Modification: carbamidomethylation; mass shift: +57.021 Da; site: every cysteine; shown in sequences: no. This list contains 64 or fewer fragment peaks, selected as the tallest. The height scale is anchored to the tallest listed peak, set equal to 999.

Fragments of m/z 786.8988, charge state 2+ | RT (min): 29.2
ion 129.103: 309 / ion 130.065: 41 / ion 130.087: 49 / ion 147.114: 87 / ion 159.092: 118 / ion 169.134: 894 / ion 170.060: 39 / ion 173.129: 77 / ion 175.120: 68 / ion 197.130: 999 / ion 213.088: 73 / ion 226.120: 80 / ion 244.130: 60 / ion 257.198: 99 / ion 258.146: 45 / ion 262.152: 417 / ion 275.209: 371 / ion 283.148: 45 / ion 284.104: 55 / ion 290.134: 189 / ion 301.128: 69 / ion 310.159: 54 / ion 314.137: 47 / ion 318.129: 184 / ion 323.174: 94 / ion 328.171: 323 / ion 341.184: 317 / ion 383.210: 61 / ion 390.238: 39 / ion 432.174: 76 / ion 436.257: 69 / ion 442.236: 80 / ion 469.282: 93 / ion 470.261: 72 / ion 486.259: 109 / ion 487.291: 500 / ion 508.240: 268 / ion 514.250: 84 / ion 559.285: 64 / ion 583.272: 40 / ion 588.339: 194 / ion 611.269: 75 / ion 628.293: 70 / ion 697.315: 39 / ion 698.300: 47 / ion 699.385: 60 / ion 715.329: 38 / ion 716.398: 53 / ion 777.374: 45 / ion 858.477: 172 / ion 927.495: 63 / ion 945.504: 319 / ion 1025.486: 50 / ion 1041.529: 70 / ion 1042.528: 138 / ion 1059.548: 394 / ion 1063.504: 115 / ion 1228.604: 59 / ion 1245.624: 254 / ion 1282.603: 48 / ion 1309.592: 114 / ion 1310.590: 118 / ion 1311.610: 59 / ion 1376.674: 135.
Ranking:
  PVMWNSAAQTPDKK, 0.99
PTMs: none
Share of listed intensity explained: 78%
Bonds covered: 11 of 13
Source protein: Raftlin-2 (RFTN2, Q52LD8)
Residues: 400-413
Protein's organism: Homo sapiens
Neutral mass: 1571.783 Da
Order not fixed by the main ion series: P1-V2
Fragment annotation:
  129.103 y1-H2O
  130.087 y1-NH3
  147.114 y1
  159.092 imm W
  169.134 a2
  197.130 b2
  213.088 int. PD
  244.130 int. DK
  257.198 y2-H2O
  275.209 y2
  290.134 int. MW-CO
  301.128 int. WN
  310.159 b3-H2O
  314.137 int. TPD
  318.129 int. MW
  328.171 b3
  341.184 int. PDK
  390.238 y3
  432.174 int. MWN
  442.236 int. TPDK
  469.282 y4-H2O
  470.261 y4-NH3
  486.259 a4
  487.291 y4
  514.250 b4
  588.339 y5
  611.269 b5-NH3
  628.293 b5
  697.315 b6-H2O
  698.300 b6-NH3
  715.329 b6
  716.398 y6
  858.477 y8
  927.495 y9-H2O
  945.504 y9
  1041.529 y10-H2O
  1042.528 y10-NH3
  1059.548 y10
  1228.604 y11-NH3
  1245.624 y11
  1376.674 y12

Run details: In terms of species, the sample is from Homo sapiens. Enzyme: trypsin. Tandem mass spectra were obtained by HCD.